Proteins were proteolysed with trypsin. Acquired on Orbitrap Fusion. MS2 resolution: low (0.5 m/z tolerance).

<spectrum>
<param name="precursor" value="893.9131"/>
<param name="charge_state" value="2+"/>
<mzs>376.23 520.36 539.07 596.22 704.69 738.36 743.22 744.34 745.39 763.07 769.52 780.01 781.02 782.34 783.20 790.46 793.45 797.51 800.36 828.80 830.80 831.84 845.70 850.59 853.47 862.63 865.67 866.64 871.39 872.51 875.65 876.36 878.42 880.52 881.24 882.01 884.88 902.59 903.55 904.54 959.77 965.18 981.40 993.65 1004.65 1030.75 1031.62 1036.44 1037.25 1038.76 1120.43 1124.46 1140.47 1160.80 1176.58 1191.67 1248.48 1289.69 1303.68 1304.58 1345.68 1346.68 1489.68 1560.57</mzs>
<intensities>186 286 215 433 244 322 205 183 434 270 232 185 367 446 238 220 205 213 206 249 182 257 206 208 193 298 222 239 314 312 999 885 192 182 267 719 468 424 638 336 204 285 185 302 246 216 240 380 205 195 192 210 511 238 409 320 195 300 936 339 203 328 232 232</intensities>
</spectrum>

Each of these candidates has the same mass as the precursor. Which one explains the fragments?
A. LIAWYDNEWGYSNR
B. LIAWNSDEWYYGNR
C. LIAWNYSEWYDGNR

Option A: LIAWYDNEWGYSNR.

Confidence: 99%
Matched peaks: y3 376.23; y4 539.07; y5 596.22; y11(2+) 745.39; y12(2+) 781.02; y6 782.34; y6 M+1 783.20; b7 876.36; prec-18(2+) 884.88; y9 1140.47; b9 1191.67; b10 1248.48; y10 1303.68; y10 M+1 1304.58; y11 1489.68; y12 1560.57